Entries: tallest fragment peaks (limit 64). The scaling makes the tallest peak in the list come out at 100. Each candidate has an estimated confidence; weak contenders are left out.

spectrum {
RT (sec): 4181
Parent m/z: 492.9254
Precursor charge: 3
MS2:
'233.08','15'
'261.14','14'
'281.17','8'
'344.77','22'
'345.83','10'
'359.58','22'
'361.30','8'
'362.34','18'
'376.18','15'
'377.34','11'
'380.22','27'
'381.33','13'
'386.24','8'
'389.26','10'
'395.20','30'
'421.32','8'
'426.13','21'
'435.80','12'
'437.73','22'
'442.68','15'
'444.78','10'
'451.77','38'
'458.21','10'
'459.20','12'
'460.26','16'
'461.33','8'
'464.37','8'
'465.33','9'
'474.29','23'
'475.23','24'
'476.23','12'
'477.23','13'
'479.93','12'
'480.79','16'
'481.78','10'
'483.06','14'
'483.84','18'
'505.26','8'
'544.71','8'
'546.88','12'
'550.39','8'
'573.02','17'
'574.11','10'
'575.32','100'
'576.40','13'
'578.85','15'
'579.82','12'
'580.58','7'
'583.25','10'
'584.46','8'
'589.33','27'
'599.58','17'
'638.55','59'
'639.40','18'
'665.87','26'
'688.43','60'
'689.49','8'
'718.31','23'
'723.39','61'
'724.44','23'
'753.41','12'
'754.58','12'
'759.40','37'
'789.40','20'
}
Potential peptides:
#1 SKELMEALDALEK - 0.99
Formula: C63H109N15O23S
Precursor mass error: +0.2 ppm
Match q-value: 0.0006
Source protein: Transcription termination/antitermination protein NusA (nusA, A0A1M6CCX3)
Residues: 2-14
Observed mass: 1475.754 Da
Marked peaks:
mz,ion
344.77,y6(2+)
380.22,y7(2+)
389.26,y3
395.20,b7(2+)
444.78,y8(2+)
451.77,b8(2+)
458.21,b4
460.26,y4
544.71,b10(2+)
575.32,y5
576.40,y5 13C
589.33,b5
665.87,b12(2+)
688.43,y6
689.49,y6 13C
718.31,b6
759.40,y7
789.40,b7

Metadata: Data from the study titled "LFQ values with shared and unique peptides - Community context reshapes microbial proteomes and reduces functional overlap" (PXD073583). Recorded for this sample: medium: YCFA medium. The sample was digested using trypsin. Fragmented by CID. Fragments were measured at unit resolution, so match them within 0.5 m/z.